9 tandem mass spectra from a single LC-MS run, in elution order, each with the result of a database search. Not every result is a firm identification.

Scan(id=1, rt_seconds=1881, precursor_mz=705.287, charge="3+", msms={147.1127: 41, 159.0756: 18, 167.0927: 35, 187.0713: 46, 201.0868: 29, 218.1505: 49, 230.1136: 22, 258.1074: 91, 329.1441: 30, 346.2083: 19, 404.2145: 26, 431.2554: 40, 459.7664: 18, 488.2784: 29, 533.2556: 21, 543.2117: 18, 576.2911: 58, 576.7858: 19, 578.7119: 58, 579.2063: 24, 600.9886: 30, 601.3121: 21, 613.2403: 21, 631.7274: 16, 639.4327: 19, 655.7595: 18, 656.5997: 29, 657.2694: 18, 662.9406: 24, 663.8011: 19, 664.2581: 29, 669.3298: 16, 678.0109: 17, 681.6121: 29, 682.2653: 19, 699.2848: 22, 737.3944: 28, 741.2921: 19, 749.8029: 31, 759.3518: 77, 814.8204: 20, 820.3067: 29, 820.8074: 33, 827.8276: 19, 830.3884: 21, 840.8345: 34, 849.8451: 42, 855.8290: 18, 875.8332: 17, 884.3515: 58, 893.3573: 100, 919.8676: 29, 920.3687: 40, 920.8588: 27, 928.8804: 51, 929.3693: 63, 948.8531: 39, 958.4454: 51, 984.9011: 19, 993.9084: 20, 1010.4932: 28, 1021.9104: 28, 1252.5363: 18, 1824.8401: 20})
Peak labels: 147.1127 is y1 | 159.0756 is AS internal | 187.0713 is GE internal | 201.0868 is EA internal | 218.1505 is y2 | 230.1136 is a3 | 258.1074 is b3 | 329.1441 is b4 | 404.2145 is y4 | 533.2556 is y5 | 655.7595 is y14++ | 681.6121 is y22+++ | 699.2848 is p-H2O+++ | 741.2921 is y16-NH3++ | 749.8029 is y16++ | 759.3518 is y7 | 830.3884 is y8 | 840.8345 is y18-H2O++ | 849.8451 is y18++ | 884.3515 is y19-H2O++ | 893.3573 is y19++ | 919.8676 is y20-H2O++ | 920.3687 is y20-NH3++ | 928.8804 is y20++ | 958.4454 is y10 | 1021.9104 is y22++
Putative peptide: AGEASAESTGAADGAAPEEGEAK with a calcium ion in place of two protons (+37.947 Da); the site is not settled
Confidence: high, 90%

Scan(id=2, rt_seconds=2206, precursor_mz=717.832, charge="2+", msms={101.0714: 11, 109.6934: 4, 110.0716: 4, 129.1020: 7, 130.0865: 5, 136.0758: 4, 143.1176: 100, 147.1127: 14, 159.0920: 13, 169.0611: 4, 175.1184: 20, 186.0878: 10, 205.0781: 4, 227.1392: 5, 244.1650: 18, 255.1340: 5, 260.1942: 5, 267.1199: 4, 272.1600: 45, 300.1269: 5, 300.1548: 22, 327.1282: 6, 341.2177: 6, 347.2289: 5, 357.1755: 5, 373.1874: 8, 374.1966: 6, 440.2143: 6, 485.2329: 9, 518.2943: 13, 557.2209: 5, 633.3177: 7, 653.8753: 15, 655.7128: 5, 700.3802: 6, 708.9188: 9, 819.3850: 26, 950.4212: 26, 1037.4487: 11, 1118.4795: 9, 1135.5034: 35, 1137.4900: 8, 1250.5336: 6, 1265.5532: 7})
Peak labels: 101.0714 is immonium Q | 129.1020 is y1-H2O | 130.0865 is y1-NH3 | 143.1176 is a1 | 147.1127 is y1 | 186.0878 is GQ internal | 260.1942 is y2 | 272.1600 is a2 | 300.1548 is b2 | 347.2289 is y3 | 357.1755 is b3 | 485.2329 is b4 | 518.2943 is y5 | 633.3177 is y6 | 819.3850 is y8 | 950.4212 is y9 | 1118.4795 is y11-NH3 | 1135.5034 is y11
Putative peptide: [+57.0215]-LEGQMGEDGNSIK
Confidence: low, 50%
Competing matches: LE[+57.0215]GQMGEDGNSIK - very low, 20%

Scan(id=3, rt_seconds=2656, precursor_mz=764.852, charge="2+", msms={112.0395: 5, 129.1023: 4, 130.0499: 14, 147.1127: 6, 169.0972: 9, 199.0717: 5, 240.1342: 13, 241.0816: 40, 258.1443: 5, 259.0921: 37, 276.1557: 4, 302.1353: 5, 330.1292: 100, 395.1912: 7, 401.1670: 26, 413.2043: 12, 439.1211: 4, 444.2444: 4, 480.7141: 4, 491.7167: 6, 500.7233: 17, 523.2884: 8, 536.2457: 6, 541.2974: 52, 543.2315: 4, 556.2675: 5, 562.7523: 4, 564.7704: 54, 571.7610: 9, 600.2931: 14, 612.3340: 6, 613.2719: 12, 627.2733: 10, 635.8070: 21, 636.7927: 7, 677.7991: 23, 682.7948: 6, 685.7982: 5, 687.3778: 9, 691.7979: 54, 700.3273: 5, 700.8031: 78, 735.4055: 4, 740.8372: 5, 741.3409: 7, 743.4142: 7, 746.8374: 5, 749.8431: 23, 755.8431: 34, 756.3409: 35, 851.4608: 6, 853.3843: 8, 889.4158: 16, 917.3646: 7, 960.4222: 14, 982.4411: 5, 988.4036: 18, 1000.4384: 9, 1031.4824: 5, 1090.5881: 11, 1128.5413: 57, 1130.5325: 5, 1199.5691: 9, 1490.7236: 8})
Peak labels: 129.1023 is y1-H2O | 147.1127 is y1 | 199.0717 is b2-H3PO4 | 240.1342 is AAP internal | 258.1443 is y2-H2O | 276.1557 is y2 | 395.1912 is PPAE internal | 439.1211 is b4 | 444.2444 is y4 | 523.2884 is y5-H2O | 541.2974 is y5 | 612.3340 is y6 | 755.8431 is p-H2O++ | 756.3409 is p-NH3++ | 851.4608 is y9 | 960.4222 is a11 | 988.4036 is b11 | 1090.5881 is y12
Putative peptide: S[+79.9663]EAAPAAPAAAPPAEK
Confidence: high, 85%
Monoisotopic mass: 1527.6970 Da

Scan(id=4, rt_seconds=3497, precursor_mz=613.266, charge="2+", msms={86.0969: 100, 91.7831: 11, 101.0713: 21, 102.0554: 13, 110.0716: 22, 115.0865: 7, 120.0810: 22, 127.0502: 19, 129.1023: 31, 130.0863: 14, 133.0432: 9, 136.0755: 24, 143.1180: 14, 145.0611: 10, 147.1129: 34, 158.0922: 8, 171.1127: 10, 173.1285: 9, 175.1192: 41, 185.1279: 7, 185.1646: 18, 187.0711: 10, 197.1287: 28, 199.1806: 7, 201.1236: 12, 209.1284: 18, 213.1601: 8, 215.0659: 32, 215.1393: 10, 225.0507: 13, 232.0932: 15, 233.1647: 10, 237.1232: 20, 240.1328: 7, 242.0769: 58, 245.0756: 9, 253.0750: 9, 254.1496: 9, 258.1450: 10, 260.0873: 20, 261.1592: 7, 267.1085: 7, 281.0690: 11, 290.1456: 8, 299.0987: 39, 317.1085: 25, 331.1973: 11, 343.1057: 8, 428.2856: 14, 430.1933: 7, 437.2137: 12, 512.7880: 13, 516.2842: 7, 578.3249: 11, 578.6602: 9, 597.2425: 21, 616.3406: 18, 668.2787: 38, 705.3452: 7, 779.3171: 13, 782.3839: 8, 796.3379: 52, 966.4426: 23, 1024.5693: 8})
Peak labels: 86.0969 is immonium L/I | 101.0713 is immonium Q | 120.0810 is immonium F | 133.0432 is immonium C(cam) | 143.1180 is GI-CO internal | 145.0611 is a1 | 158.0922 is y1-NH3 | 171.1127 is GI internal | 175.1192 is y1 | 232.0932 is a2 | 240.1328 is SGI-H2O internal | 242.0769 is b2-H2O | 258.1450 is SGI internal | 260.0873 is b2 | 290.1456 is y2 | 299.0987 is b3-H2O | 317.1085 is b3 | 430.1933 is b4 | 437.2137 is y3 | 597.2425 is y4 | 668.2787 is y5 | 779.3171 is y6-NH3 | 796.3379 is y6 | 966.4426 is y8
Putative peptide: [+57.0215]-DSGIQAC[+57.0215]FDR
Confidence: moderate, 70%

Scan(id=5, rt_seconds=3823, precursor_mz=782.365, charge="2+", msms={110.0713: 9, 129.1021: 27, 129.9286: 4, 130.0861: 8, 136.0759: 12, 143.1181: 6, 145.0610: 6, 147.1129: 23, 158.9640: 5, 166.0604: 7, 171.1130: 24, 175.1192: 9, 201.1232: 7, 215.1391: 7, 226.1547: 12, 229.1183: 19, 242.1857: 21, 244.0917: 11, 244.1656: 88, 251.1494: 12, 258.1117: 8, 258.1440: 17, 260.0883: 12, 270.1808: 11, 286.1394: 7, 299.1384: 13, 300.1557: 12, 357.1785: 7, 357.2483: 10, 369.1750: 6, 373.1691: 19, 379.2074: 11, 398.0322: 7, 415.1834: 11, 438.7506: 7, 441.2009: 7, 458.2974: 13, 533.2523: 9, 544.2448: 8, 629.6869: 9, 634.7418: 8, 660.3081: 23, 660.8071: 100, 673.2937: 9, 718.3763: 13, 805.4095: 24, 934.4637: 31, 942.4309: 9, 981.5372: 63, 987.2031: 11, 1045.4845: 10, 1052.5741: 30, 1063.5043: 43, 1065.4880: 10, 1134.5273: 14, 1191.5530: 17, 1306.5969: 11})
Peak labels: 129.1021 is y1-H2O | 130.0861 is y1-NH3 | 143.1181 is a2 | 147.1129 is y1 | 171.1130 is b2 | 226.1547 is y2-H2O | 244.0917 is DGA internal | 244.1656 is y2 | 258.1440 is b3 | 260.0883 is GSD internal | 357.2483 is y3 | 373.1691 is b4 | 458.2974 is y4 | 718.3763 is y6 | 805.4095 is y7 | 934.4637 is y8 | 1045.4845 is y9-H2O | 1063.5043 is y9 | 1134.5273 is y10 | 1191.5530 is y11 | 1306.5969 is y12
Putative peptide: LGSDGAEESMETLPK
Confidence: very high, 99%
Monoisotopic mass: 1562.7134 Da

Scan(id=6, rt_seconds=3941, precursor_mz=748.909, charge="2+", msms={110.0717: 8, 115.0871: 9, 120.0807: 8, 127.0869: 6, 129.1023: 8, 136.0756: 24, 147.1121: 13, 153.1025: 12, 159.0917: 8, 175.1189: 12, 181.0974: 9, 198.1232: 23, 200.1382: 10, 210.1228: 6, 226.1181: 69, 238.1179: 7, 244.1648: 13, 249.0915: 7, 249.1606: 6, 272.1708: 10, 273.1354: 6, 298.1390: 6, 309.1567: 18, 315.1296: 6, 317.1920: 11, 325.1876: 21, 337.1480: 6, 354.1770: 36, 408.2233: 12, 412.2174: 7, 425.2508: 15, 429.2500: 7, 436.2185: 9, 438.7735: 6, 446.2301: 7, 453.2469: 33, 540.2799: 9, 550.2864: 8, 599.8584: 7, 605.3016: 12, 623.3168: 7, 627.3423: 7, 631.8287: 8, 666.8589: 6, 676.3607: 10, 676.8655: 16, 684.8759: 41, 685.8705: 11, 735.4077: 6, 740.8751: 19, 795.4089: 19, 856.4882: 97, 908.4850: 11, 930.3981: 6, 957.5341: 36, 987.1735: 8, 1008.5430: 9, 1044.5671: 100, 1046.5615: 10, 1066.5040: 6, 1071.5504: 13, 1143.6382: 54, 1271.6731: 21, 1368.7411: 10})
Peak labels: 175.1189 is y1 | 198.1232 is a2 | 226.1181 is b2 | 317.1920 is y3 | 325.1876 is PQV internal | 337.1480 is b3-NH3 | 354.1770 is b3 | 412.2174 is PQVS internal | 425.2508 is a4 | 436.2185 is b4-NH3 | 446.2301 is y4 | 453.2469 is b4 | 540.2799 is b5 | 623.3168 is b6-H2O | 627.3423 is y12-H2O++ | 676.3607 is y13-NH3++ | 676.8655 is y13-NH3++ 13C | 684.8759 is y13++ | 856.4882 is y8 | 957.5341 is y9 | 1044.5671 is y10 | 1143.6382 is y11 | 1368.7411 is y13
Putative peptide: [+57.0215]-APQVSTPTLVEAAR
Confidence: moderate, 75%

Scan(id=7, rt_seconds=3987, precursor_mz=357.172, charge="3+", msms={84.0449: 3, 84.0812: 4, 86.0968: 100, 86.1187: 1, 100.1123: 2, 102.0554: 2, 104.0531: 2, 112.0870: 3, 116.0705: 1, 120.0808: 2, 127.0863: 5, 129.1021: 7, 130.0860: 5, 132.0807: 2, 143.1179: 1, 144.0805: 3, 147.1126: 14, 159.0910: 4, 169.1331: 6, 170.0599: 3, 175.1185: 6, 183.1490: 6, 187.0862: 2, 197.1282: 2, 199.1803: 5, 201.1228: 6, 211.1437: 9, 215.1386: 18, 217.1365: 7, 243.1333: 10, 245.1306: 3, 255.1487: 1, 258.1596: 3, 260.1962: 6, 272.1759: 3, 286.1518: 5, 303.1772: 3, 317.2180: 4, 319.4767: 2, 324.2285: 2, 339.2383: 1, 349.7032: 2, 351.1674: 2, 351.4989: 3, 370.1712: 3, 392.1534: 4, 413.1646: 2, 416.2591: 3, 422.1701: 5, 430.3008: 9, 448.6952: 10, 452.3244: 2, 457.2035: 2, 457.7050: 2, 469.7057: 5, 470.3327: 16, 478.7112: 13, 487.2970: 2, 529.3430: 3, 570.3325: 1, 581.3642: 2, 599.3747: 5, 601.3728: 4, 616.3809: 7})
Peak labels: -
Putative peptide: none found

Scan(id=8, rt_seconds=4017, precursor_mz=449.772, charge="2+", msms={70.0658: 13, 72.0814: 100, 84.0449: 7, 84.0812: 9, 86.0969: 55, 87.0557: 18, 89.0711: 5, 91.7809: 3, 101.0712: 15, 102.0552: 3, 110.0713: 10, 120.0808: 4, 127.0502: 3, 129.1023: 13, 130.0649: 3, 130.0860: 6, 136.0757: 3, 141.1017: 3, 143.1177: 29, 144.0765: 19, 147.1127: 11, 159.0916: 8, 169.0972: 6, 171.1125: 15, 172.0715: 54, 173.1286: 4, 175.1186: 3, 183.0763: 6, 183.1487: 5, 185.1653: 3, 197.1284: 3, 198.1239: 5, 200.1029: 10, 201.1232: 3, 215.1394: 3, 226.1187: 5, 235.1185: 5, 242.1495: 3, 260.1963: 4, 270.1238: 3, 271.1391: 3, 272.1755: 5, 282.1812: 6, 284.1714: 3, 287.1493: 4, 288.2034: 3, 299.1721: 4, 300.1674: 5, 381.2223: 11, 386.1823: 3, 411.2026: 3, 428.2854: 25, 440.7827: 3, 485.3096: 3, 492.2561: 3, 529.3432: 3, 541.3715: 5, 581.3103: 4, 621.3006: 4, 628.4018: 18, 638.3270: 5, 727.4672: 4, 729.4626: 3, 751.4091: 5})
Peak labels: 70.0658 is immonium P | 72.0814 is immonium V | 84.0812 is immonium K-NH3 | 86.0969 is immonium L/I | 87.0557 is a1 | 129.1023 is y1-H2O | 130.0860 is y1-NH3 | 141.1017 is PA-CO internal | 144.0765 is a2 | 147.1127 is y1 | 169.0972 is PA internal | 172.0715 is b2 | 173.1286 is SL-CO internal | 201.1232 is SL internal | 260.1963 is y2 | 271.1391 is b3 | 282.1812 is LPA internal | 428.2854 is y4 | 541.3715 is y5 | 628.4018 is y6 | 727.4672 is y7
Putative peptide: [+57.0215]-GGVSLPALK
Confidence: moderate, 65%

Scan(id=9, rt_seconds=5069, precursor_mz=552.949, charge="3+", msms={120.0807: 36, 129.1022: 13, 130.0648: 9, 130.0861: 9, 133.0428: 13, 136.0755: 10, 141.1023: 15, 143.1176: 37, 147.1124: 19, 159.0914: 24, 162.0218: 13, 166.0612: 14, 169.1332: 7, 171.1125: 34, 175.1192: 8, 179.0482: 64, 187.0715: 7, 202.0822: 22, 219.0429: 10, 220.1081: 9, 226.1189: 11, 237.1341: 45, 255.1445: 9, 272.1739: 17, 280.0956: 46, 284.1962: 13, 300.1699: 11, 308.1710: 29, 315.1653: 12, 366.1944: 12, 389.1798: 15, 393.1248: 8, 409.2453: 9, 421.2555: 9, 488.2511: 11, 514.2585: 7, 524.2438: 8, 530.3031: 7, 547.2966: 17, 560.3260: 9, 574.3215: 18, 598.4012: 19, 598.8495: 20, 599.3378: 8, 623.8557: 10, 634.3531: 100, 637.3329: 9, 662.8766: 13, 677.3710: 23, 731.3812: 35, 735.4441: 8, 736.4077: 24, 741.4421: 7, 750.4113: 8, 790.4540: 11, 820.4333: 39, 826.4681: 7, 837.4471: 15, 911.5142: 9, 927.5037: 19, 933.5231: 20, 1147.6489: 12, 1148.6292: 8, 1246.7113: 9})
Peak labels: 133.0428 is immonium C(cam) | 159.0914 is immonium W | 179.0482 is y1 | 237.1341 is b2 | 280.0956 is y2 | 308.1710 is b3 | 393.1248 is y3-H2O | 421.2555 is b4 | 574.3215 is b10++ | 623.8557 is b11++ | 731.3812 is b13-NH3++ | 1246.7113 is b11
Putative peptide: VHAIPLRSSWVMTC[+57.0215]
Confidence: very high, 99%
Monoisotopic mass: 1655.8276 Da

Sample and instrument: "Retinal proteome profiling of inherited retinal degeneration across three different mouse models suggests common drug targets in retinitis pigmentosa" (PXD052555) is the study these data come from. This sample is of Mus musculus origin. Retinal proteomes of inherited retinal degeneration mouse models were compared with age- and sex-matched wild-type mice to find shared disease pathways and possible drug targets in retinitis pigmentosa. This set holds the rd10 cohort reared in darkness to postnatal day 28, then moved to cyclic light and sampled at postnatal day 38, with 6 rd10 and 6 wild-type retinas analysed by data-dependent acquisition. Experimental condition: material: retina; genotype: wild type; health: healthy; time: postnatal day 38; setting: dark rearing to postnatal day 28, then cyclic light rearing for 9 days; sex: female. Digestion protease: trypsin. MS2 spectra: HCD, acquired on Q Exactive.